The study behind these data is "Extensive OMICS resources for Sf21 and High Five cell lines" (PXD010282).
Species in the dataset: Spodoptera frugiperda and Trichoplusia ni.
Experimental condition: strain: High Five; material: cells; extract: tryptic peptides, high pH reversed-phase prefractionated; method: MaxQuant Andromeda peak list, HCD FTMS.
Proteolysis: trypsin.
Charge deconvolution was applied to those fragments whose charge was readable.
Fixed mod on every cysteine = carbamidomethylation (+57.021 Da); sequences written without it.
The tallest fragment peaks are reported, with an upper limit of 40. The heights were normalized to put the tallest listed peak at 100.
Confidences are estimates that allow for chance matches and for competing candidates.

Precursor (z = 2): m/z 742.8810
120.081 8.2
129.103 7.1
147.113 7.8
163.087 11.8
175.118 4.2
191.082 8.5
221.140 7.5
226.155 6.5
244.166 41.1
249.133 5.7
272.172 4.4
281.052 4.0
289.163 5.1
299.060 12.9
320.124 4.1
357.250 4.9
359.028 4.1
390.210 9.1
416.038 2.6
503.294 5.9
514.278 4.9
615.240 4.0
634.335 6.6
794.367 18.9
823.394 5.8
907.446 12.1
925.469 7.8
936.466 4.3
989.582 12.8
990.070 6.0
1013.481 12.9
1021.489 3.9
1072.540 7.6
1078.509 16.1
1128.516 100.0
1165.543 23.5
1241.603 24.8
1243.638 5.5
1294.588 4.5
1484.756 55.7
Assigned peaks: 147.113 y1, 244.166 y2, 357.250 y3, 514.278 b4, 1013.481 b8, 1128.516 b9, 1241.603 b10, 129.103 y1-H2O, 226.155 y2-H2O, 390.210 b6-H2O++, 1484.756 parent, 615.240 int(PWTDD)
Sequences that fit: {"[Acetyl]-MIARPWTDDLPK": "high"}
Modifications: acetylation on the N-terminus | Mass error: -1.3 ppm | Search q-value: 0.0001 | Observed mass: 1483.747 Da | Order not fixed by the main ion series: M1-R4, P5-D8